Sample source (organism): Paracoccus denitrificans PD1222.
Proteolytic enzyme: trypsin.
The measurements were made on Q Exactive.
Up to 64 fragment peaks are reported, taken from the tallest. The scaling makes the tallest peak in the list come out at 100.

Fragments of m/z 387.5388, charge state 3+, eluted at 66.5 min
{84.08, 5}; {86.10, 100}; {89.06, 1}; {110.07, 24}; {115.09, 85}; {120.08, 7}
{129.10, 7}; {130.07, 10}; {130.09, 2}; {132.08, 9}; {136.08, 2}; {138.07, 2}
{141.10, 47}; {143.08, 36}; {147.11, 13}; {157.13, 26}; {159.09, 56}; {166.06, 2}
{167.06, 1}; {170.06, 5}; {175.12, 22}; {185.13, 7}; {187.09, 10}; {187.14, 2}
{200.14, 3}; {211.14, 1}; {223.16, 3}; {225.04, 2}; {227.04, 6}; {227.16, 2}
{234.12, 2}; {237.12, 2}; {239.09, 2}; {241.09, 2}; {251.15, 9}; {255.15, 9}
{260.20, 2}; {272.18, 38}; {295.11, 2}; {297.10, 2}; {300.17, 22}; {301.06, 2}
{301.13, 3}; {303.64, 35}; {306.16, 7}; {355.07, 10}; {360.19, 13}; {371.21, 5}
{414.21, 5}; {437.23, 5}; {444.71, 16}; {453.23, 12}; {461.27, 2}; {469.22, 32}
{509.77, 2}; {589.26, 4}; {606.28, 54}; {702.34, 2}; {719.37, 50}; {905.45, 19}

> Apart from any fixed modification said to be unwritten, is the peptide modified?
None to report.

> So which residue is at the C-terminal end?
Residue: arginine (R).

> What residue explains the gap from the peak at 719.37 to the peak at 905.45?
A difference of 186.08 is observed; it matches tryptophan (W), residue mass 186.08.

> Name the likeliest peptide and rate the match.
AALWLHYMR - 99%

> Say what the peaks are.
{"86.10": "immonium L/I", "115.09": "a2+", "159.09": "immonium W", "606.28": "y4+", "719.37": "y5+", "272.18": "LW-CO internal", "143.08": "b2+", "303.64": "y4++", "469.22": "y3+", "157.13": "AL-CO internal", "110.07": "immonium H", "300.17": "LW internal", "175.12": "y1+", "905.45": "y6+", "444.71": "y6-NH3++", "360.19": "y5++", "453.23": "y6++", "251.15": "LH internal", "185.13": "AL internal", "306.16": "y2+", "437.23": "WLH internal", "371.21": "ALW internal", "414.21": "LHY internal", "589.26": "y4-NH3+", "301.13": "HY internal", "223.16": "LH-CO internal", "136.08": "immonium Y", "509.77": "y7++", "702.34": "y5-NH3+"}

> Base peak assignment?
The signal at m/z 86.10 is annotated immonium L/I: the immonium ion of leucine or isoleucine.

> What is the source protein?
Capsule polysaccharide biosynthesis (Pden_3555, A1B7Y1), residues 933 to 941 (shared; other genes: 1).

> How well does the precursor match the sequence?
The calculated m/z is 387.5393, so the error is -1.3 ppm.